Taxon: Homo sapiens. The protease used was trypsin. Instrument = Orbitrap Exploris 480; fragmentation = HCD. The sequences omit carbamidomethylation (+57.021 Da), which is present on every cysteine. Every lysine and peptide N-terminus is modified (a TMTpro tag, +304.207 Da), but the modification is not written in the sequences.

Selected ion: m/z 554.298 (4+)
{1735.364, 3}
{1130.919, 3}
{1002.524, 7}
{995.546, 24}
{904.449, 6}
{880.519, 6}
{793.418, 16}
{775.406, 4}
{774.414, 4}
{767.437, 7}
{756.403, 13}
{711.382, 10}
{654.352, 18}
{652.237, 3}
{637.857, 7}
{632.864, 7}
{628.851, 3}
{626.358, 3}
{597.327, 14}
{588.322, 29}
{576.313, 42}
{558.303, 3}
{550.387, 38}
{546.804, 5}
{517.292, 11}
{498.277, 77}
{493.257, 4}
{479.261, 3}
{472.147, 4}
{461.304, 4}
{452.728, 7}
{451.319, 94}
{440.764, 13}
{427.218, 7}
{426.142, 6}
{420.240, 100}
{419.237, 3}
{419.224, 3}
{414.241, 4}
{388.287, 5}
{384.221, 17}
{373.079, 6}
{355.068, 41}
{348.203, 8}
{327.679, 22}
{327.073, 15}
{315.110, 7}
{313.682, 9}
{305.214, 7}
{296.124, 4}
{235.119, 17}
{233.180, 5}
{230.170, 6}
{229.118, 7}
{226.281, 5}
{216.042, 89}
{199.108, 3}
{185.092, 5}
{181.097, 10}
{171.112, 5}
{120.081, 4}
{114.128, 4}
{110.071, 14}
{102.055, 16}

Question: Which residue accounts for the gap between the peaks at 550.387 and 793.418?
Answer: They sit 243.031 apart, and that matches tyrosine (Y) with phosphorylation (residue mass 243.030).

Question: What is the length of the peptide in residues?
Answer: The peptide has 13 residues.

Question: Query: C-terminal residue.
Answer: K, lysine.

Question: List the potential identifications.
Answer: DPHLLDPTVEY[Phospho]VK - very high

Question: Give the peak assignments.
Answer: [(102.055, "imm. E"), (110.071, "imm. H"), (171.112, "int(PT-CO)"), (181.097, "int(PT-H2O)"), (199.108, "int(PT)"), (216.042, "imm. Y(ph)"), (229.118, "int(LD)"), (235.119, "int(PH)"), (305.214, "cleaved tag"), (327.679, "b3^2"), (348.203, "int(PHL)"), (355.068, "int(EY[Phospho]-H2O)"), (373.079, "int(EY[Phospho])"), (384.221, "b4^2"), (420.240, "b1"), (427.218, "int(LDPT)"), (440.764, "b5^2"), (451.319, "y1"), (452.728, "y4-H2O^2"), (472.147, "int(VEY[Phospho])"), (479.261, "int(HLLD)"), (498.277, "b6^2"), (517.292, "b2"), (546.804, "b7^2"), (550.387, "y2"), (576.313, "int(PHLLD)"), (588.322, "b8-H2O^2"), (597.327, "b8^2"), (626.358, "a3"), (637.857, "b9-H2O^2"), (654.352, "b3"), (711.382, "b10^2"), (767.437, "b4"), (775.406, "y3-H2O"), (793.418, "y3"), (880.519, "b5"), (904.449, "y4-H2O"), (995.546, "b6")]

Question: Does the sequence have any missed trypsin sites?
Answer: No, none.

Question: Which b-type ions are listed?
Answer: b1, b2, b3, b4, b5, b6, b7, b8 and b10.